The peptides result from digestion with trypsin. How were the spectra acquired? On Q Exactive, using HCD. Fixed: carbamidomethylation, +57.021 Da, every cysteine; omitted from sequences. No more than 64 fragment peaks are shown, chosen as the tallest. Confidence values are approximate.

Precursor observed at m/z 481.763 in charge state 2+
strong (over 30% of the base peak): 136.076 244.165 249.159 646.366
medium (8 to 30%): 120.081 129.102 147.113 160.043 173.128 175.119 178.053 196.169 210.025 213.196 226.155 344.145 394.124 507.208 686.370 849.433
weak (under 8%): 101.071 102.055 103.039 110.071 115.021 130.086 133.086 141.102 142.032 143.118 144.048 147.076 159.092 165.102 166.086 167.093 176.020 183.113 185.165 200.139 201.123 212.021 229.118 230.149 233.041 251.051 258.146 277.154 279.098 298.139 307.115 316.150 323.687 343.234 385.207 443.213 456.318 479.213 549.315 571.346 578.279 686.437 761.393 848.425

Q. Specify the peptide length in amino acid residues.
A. Number of residues: 8.

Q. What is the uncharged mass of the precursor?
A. First m/z − 1.00728, then × 2: 961.511 Da.

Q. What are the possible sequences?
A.
  LYDDLVPK, 0.99

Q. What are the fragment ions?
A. y1-H2O (129.102); y1-NH3 (130.086); immonium Y (136.076); y1 (147.113); int(DL-CO) (201.123); y2-H2O (226.155); int(DL) (229.118); y2 (244.165); a2 (249.159); b2 (277.154); int(YD) (279.098); y3 (343.234); int(DDL) (344.145); int(YDD) (394.124); int(DDLV) (443.213); y4 (456.318); a4 (479.213); b4 (507.208); y5 (571.346); y6 (686.370); y7 (849.433)

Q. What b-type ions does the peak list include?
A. b2 and b4.